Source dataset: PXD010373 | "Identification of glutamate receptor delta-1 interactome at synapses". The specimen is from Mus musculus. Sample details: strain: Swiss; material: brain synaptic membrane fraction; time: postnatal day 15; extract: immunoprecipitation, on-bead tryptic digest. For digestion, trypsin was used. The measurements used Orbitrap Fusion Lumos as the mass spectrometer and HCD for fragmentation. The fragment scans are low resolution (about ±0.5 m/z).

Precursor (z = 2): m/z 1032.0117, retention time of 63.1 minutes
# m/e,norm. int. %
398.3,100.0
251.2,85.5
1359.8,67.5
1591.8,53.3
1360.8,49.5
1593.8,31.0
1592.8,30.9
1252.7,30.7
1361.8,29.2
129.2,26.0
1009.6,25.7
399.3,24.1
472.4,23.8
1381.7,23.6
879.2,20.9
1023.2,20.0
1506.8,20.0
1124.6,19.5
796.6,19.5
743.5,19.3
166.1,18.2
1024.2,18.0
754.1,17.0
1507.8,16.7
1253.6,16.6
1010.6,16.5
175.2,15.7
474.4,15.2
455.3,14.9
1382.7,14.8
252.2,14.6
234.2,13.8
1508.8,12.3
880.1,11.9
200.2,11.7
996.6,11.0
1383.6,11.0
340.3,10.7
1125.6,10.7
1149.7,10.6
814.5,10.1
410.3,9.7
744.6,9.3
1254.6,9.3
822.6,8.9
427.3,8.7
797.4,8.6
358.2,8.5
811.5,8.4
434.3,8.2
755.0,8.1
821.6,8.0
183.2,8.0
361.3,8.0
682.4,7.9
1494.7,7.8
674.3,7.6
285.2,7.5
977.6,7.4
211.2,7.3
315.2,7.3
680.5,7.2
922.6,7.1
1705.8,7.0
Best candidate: AKGTNPLEQDSTFAELWR (99%)
Mods: none | Molecular formula: C91H139N25O30 | Precursor error: -1.5 ppm | Source protein: Glutamate receptor ionotropic, delta-1 (Grid1, Q61627) | Position in protein: 693-710 | Measured neutral mass: 2062.009 Da | Order taken from the database: G3-T4, S11-T12, A14-E15
Ions assigned: y(1) at 175.2, y(2) at 361.3, y(3) at 474.4, y(5) at 674.3, y(6) at 821.6, y(8) at 1009.6, y(9) at 1124.6, y(10) at 1252.7, y(11) at 1381.7, y(12) at 1494.7, y(13) at 1591.8, y(13)(2+) at 796.6, y(14) at 1705.8, y(17)(2+) at 996.6, b(2) at 200.2, b(4) at 358.2, b(5) at 472.4, b(7) at 682.4, b(8) at 811.5, b(2)-NH3 at 183.2, b(4)-H2O at 340.3, b(5)-NH3 at 455.3, precursor-H2O(2+) at 1023.2, y(8) iso1 at 1010.6, y(9) iso1 at 1125.6, y(10) iso1 at 1253.6, y(11) iso1 at 1382.7, y(13) iso1 at 1592.8